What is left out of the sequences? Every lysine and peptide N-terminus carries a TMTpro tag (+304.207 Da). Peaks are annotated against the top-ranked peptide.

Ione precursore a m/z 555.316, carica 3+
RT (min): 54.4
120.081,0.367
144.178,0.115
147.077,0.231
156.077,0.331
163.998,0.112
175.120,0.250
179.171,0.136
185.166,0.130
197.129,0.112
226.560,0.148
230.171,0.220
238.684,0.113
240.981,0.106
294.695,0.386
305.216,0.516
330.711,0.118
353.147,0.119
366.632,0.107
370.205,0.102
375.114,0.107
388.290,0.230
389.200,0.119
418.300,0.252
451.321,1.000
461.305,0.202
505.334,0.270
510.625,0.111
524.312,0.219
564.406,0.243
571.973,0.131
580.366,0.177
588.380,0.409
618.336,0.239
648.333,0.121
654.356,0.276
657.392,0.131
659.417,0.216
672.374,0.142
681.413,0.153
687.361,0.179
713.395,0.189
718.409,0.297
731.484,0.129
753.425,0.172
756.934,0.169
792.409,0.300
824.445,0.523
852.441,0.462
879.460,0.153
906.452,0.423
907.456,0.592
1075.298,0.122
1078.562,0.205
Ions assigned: y2^2 294.695, tag ion 305.216, int(SDDG) 375.114, b1 418.300, y1 451.321, b2 505.334, y2 588.380, y3 659.417, b5 792.409, b6 906.452
Matches:
#1 LSDDGNVAHK | 99%
Modified residues: only the fixed ones | Calculated mass: 1662.9186 Da | Intensity explained: 31% | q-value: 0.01 | Organism: Mus musculus | Measured neutral mass: 1662.926 Da | Order not shown by the fragments: D3-G5

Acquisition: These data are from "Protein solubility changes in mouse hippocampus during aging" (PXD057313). Sample species: Mus musculus. Sample conditions: run type: fraction series; material: hippocampus; fraction: 40. Digestion enzyme: trypsin. Setup: Orbitrap Exploris 480, HCD.